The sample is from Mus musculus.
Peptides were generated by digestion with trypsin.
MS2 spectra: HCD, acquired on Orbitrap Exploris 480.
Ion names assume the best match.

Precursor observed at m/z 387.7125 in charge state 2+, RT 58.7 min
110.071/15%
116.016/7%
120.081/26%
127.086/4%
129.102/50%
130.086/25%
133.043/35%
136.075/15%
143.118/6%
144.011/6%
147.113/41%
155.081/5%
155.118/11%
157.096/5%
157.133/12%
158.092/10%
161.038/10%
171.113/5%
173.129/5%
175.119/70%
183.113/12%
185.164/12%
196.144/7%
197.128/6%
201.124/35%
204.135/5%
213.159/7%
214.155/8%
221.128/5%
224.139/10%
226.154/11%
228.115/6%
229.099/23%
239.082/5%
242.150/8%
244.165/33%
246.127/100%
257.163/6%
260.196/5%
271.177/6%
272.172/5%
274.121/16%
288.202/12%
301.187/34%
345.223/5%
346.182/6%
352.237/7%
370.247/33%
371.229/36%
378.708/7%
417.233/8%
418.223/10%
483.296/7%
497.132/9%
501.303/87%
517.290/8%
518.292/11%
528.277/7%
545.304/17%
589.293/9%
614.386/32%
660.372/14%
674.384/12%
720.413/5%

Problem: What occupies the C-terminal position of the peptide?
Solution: Lysine (K)

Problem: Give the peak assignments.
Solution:
147.113	y1+
244.165	y2+
301.187	y3+
501.303	y5+
614.386	y6+
274.121	b2+
129.102	y1-H2O+
130.086	y1-NH3+
226.154	y2-H2O+
483.296	y5-H2O+
242.150	y5-H2O++
133.043	a1+
246.127	a2+
378.708	prec-H2O++
371.229	internal-LLSG

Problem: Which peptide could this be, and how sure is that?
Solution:
#1 C(+57.02)LLSGPK	99%